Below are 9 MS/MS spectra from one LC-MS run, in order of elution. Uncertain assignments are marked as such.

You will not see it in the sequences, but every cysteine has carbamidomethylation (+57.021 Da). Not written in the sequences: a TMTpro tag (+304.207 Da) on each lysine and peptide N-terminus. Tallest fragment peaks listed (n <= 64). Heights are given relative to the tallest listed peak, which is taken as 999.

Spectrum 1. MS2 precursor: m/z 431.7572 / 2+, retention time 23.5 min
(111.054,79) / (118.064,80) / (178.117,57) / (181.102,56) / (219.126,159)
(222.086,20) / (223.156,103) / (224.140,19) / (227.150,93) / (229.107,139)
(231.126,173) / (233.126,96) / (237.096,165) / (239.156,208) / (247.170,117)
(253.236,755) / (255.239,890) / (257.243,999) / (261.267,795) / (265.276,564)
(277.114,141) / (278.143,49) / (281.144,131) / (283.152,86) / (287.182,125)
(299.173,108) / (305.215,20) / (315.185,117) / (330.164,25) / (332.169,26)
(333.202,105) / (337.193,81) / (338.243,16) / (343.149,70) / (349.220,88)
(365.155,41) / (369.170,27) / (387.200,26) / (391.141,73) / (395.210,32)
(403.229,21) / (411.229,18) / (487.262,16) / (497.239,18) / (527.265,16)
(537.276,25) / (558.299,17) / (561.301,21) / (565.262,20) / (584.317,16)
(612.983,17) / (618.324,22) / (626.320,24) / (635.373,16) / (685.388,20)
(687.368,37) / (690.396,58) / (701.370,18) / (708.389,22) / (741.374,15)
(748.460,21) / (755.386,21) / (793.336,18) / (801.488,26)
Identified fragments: none made
Candidate peptides: unidentified

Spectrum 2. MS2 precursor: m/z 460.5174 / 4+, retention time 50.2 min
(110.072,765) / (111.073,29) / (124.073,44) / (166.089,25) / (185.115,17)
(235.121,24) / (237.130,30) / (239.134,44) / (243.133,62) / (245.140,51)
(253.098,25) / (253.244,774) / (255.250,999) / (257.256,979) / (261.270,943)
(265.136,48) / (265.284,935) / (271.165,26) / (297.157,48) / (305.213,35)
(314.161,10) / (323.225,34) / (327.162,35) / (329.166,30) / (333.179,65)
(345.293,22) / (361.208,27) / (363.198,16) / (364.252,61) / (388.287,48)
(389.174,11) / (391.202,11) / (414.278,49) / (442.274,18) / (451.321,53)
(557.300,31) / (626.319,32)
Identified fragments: none made
Candidate peptides: none found

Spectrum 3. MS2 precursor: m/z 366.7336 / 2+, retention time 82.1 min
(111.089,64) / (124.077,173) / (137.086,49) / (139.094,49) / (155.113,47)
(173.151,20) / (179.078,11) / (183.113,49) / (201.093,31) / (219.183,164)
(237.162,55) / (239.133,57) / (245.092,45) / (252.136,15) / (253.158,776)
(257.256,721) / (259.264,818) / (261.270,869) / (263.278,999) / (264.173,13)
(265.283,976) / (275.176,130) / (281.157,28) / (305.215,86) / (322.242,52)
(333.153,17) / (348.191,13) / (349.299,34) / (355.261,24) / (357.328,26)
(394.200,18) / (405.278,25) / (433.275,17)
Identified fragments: none made
Candidate peptides: unassigned

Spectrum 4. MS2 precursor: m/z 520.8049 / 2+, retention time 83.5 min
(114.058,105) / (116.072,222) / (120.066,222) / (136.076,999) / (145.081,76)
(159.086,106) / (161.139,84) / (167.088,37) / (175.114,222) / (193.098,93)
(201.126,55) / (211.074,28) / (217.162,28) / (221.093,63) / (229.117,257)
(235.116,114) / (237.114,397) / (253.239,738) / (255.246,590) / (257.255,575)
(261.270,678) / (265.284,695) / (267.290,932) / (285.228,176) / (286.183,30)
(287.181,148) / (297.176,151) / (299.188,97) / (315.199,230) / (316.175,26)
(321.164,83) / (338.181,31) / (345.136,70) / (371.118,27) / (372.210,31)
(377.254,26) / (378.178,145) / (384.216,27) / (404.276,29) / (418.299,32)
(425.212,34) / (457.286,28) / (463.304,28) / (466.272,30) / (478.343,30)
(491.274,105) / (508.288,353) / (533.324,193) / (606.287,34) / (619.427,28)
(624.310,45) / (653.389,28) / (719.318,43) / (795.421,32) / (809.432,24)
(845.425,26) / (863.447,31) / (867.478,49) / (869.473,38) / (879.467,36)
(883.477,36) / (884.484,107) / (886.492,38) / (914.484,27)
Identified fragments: none made
Candidate peptides: no reliable match

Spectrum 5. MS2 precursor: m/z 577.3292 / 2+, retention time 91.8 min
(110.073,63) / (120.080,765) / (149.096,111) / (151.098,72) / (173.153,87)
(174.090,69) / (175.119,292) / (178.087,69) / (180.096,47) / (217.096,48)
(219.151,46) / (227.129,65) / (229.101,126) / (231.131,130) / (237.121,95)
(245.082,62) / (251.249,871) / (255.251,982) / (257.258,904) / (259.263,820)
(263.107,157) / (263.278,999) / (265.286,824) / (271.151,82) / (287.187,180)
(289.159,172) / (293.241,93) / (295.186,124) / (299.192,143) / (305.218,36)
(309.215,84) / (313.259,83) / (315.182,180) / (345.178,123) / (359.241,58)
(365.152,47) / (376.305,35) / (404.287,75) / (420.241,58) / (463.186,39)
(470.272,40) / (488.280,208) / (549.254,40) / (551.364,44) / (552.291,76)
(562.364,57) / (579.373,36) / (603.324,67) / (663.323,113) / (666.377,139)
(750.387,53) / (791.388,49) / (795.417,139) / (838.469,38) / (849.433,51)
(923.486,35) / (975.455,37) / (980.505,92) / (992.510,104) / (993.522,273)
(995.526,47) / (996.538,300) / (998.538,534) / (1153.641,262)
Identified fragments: none made
Candidate peptides: unidentified

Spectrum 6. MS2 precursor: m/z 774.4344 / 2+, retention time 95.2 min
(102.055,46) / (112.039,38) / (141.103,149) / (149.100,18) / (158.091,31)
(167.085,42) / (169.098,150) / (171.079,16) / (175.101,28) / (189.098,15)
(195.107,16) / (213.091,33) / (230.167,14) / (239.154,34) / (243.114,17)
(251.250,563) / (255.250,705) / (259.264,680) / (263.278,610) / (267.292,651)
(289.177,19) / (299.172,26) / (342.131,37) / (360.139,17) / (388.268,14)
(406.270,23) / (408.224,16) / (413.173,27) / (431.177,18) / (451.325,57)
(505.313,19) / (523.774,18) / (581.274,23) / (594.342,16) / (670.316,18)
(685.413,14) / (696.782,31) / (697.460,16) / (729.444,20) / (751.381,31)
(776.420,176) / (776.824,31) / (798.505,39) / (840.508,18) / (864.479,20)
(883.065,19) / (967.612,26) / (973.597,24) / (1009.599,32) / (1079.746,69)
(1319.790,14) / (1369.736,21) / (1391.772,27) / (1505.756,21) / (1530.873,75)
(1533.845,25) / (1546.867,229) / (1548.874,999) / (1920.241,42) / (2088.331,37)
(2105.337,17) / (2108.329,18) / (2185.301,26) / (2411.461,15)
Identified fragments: none made
Candidate peptides: no confident match

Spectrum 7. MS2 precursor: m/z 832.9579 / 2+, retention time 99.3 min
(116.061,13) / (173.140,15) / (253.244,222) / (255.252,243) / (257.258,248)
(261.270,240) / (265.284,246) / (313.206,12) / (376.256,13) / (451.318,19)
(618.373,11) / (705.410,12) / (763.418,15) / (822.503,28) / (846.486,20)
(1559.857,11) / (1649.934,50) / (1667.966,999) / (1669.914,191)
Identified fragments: none made
Candidate peptides: not identified

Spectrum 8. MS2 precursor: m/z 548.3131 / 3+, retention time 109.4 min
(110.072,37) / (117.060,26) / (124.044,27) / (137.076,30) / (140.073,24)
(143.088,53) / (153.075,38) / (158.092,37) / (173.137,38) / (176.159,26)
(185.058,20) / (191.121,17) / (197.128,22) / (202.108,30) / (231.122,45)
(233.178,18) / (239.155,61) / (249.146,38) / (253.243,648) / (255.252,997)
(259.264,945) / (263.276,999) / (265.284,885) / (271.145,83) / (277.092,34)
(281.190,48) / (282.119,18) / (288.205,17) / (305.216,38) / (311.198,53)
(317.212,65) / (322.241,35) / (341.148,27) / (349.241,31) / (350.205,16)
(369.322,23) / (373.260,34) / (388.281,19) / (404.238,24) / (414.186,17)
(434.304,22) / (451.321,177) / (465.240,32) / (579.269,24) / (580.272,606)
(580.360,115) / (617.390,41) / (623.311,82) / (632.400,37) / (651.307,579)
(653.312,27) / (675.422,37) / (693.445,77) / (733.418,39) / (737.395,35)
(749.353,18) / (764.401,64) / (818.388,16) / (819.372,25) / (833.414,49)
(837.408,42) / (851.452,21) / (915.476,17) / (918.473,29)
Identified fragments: 451.321 y1, 580.360 y2, 693.445 y3, 465.240 b1, 580.272 b2, 651.307 b3, 764.401 b4, 833.414 b5-H2O, 623.311 a3, 305.216 tag ion
Candidate peptides:
1. CDAISVLEK, 0.70
2. CDAVSILEK, 0.10
More than one sequence is compatible with the scan.

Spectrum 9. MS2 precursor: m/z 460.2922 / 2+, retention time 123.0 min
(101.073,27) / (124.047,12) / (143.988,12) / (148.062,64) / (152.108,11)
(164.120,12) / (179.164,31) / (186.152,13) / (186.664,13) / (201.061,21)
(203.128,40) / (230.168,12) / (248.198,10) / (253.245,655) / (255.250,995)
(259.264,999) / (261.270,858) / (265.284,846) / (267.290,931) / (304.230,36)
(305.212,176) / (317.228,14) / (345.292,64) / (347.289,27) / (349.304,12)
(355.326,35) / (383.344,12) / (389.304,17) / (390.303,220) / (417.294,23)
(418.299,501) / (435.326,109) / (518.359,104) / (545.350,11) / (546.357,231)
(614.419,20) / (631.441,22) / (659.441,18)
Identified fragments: none made
Candidate peptides: none found

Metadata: The sample originates from Cricetulus griseus. Recorded for this sample: run type: fraction series; strain: CHO-K1 GS; material: cells; extract: tryptic peptides, high pH reversed-phase fraction; fraction: fraction 2. Digestion of the proteins employed trypsin. Instrument: timsTOF Pro.